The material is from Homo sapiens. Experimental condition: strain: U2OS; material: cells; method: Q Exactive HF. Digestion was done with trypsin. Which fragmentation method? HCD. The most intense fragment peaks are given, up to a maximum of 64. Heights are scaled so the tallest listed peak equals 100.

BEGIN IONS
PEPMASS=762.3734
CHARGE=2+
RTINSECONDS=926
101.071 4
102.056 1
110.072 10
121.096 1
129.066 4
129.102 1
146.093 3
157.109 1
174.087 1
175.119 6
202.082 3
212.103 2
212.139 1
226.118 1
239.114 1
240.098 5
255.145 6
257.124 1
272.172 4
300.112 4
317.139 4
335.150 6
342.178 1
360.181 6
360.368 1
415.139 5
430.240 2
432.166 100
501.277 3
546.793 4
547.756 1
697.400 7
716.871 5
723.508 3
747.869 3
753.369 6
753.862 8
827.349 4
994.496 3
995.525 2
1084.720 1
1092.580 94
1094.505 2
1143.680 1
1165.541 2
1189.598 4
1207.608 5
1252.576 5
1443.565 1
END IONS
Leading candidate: C[Carbamidomethyl]RDPPSNPVAASPR (confident, 99%)
Modifications: carbamidomethylation on C1 | Chemical formula: C62H102N22O21S | Calculated mass: 1522.7311 Da | Explained intensity: 82% | Protein match: Zinc finger protein 280C (ZNF280C, Q8ND82) | Protein positions: 94-107 | Measured neutral mass: 1522.732 Da
Matched peaks: b3 (432.166), y11 (1092.580), precursor-17^2 (753.862), y7 (697.400), y2-17 (255.145), precursor-18^2 (753.369), y1 (175.119), y12 (1207.608), b12 (1252.576), b3-17 (415.139), b2-17 (300.112), y12-18 (1189.598), b2 (317.139), y2 (272.172), y11^2 (546.793), b7 (827.349), SN internal (202.082), y5 (501.277), b11 (1165.541), y4 (430.240), b10 (1094.505), y10 (995.525), NP internal (212.103), y3-17 (342.178), y1-18 (157.109), SN-28 internal (174.087), b10^2 (547.756)